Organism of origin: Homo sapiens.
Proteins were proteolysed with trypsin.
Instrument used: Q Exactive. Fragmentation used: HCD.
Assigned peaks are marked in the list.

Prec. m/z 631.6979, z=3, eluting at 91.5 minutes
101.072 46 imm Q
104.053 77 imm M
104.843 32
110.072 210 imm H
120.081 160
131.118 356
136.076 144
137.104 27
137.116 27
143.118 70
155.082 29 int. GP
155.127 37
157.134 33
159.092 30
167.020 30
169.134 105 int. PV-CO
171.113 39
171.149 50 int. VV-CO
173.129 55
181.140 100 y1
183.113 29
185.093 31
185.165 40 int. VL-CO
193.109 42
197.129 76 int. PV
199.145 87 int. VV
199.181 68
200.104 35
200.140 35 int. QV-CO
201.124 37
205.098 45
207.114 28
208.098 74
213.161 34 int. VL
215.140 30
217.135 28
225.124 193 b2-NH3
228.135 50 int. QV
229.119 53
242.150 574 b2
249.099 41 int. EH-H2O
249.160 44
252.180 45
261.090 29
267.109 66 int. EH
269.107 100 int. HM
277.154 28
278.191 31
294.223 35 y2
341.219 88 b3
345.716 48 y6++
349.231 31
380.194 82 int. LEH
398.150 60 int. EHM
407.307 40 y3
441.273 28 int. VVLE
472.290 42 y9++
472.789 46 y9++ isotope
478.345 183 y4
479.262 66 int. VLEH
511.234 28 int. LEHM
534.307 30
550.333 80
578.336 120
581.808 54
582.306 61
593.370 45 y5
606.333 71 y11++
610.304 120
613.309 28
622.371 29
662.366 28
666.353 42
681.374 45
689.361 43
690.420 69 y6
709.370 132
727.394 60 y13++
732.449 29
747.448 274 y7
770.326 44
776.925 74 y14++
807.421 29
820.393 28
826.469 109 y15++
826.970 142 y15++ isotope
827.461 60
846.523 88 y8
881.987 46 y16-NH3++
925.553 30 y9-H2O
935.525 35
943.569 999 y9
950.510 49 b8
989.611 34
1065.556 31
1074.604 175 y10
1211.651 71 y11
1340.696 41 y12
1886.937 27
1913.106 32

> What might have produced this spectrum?
LQVVLEHMPVGPDAILR[Label:13C(6)]
ID confidence: 0.99